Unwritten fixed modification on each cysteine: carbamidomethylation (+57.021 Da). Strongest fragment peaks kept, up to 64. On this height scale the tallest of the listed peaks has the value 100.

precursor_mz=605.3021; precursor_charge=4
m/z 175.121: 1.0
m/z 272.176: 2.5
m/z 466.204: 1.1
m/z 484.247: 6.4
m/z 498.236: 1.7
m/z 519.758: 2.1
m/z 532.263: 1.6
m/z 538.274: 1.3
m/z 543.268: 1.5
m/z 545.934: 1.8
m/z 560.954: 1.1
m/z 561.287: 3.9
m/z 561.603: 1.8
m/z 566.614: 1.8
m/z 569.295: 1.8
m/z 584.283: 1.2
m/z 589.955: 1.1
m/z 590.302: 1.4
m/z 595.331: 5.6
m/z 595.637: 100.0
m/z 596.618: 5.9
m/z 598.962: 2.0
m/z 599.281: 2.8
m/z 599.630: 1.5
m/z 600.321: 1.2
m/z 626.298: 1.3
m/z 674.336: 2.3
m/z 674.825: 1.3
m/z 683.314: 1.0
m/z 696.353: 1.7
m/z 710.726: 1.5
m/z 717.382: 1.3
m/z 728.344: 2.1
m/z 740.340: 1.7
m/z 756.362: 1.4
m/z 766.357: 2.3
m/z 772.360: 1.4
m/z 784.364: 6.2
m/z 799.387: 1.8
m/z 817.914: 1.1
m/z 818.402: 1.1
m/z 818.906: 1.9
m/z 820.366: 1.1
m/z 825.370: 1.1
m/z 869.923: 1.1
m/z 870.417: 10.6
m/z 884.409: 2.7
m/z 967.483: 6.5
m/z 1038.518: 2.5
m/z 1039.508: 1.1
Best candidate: ERQPDGTPGGSGAAVAPAAGQGSHSR [90%]
Chemical formula: C97H156N36O37
Calculated monoisotopic mass: 2417.1432 Da
Error: +14.9 ppm
Bond coverage: 12 of 25
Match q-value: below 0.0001
Precursor neutral mass: 2417.179 Da
Assigned peaks:
mz,ion
175.12,y1
484.25,y10^2
498.24,b10^2
519.76,y11^2
543.27,y5
569.30,y12^2
626.30,b5
683.31,b6
728.34,y7
766.36,b7-H2O
784.36,b7
799.39,y8
817.91,y19^2
870.42,y9
967.48,y10
1038.52,y11

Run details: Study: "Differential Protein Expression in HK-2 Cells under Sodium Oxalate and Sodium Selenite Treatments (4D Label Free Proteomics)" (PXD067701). Taxonomy: Homo sapiens. Sample conditions: strain: HK-2; material: cells. The proteins underwent trypsin digestion. Mass spectrometer Q Exactive, fragmentation HCD.